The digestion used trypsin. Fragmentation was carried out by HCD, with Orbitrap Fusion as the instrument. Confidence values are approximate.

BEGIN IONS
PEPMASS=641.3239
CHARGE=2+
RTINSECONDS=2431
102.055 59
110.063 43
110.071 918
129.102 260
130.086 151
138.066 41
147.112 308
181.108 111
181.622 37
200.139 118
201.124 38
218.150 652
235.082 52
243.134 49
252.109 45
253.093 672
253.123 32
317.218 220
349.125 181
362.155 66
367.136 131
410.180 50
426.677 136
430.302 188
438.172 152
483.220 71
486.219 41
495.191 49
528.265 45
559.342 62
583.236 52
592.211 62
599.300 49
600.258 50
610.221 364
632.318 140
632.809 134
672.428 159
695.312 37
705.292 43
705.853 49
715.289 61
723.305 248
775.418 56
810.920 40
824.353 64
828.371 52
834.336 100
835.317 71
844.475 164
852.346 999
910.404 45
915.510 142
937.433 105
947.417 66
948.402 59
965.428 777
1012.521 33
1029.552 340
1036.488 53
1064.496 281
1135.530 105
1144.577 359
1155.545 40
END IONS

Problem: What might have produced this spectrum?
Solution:
1. HDNAGDLELVAK, probability 99%

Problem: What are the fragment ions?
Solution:
102.055 → imm. E
110.071 → imm. H
129.102 → y1-H2O
130.086 → y1-NH3
147.112 → y1
200.139 → y2-H2O
201.124 → y2-NH3
218.150 → y2
235.082 → b2-H2O
243.134 → LE internal
253.093 → b2
317.218 → y3
349.125 → b3-H2O
362.155 → b7++
367.136 → b3
410.180 → a4
426.677 → b8++
430.302 → y4
438.172 → b4
483.220 → b9++
495.191 → b5
559.342 → y5
592.211 → b6-H2O
610.221 → b6
632.318 → precursor-H2O++
632.809 → precursor-NH3++
672.428 → y6
695.312 → a7
705.292 → b7-H2O
723.305 → b7
824.353 → a8
834.336 → b8-H2O
835.317 → b8-NH3
844.475 → y8
852.346 → b8
915.510 → y9
937.433 → a9
947.417 → b9-H2O
948.402 → b9-NH3
965.428 → b9
1012.521 → y10-NH3
1029.552 → y10
1064.496 → b10
1135.530 → b11
1144.577 → y11

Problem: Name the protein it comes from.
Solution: Gb|AAD26879.1 (Q9FG63), residues 57 to 68; it is shared, with other genes numbering 2.

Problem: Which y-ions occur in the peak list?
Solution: y1, y2, y3, y4, y5, y6, y8, y9, y10 and y11.

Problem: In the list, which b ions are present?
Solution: b2, b3, b4, b5, b6, b7, b8, b9, b10 and b11.

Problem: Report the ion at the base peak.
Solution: Peak at m/z 852.346, assigned b8: the first 8 residues (HDNAGDLE), charge 1+.